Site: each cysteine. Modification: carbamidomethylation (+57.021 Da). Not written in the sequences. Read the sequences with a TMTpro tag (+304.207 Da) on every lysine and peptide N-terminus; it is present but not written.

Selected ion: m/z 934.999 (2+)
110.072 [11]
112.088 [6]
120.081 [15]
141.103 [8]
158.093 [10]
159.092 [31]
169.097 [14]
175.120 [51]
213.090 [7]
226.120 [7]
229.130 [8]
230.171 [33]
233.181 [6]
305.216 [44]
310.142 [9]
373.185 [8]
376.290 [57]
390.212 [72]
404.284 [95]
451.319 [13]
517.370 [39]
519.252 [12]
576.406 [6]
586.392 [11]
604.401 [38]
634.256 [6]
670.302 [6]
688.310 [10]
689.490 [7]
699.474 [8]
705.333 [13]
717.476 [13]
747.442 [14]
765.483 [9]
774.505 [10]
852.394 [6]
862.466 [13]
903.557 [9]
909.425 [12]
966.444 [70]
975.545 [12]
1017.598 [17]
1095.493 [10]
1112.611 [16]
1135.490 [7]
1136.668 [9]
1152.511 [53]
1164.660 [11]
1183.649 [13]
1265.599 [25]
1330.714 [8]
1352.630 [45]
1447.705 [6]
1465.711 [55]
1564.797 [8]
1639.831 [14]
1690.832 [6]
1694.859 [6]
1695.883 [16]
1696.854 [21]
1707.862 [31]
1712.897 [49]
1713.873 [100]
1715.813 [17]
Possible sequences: {"VLSIGEGGFWEGSAR": "99%"}
Elemental formula: C78[13C]7H130N20[15N]2O25
Calculated mass: 1867.9753 Da
Explained intensity: 66%
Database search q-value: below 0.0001
Species: Mus musculus
Assigned peaks: 112.088 is imm. R-NH3 | 120.081 is imm. F | 158.093 is y1-NH3+ | 159.092 is imm. W | 175.120 is y1+ | 229.130 is y2-NH3+ | 305.216 is whole tag | 373.185 is y4-NH3+ | 376.290 is a1+ | 390.212 is y4+ | 404.284 is b1+ | 517.370 is b2+ | 519.252 is y5+ | 576.406 is a3+ | 586.392 is b3-H2O+ | 604.401 is b3+ | 688.310 is y6-NH3+ | 689.490 is a4+ | 699.474 is b4-H2O+ | 705.333 is y6+ | 717.476 is b4+ | 774.505 is b5+ | 852.394 is y7+ | 903.557 is b6+ | 909.425 is y8+ | 966.444 is y9+ | 1017.598 is b8+ | 1095.493 is y10+ | 1135.490 is y11-NH3+ | 1136.668 is a9+ | 1152.511 is y11+ | 1164.660 is b9+ | 1265.599 is y12+ | 1352.630 is y13+ | 1447.705 is y14-H2O+ | 1465.711 is y14+ | 1694.859 is b14+

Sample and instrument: The material is from Mus musculus. The protease used was trypsin. Acquisition was done on Orbitrap Fusion Lumos.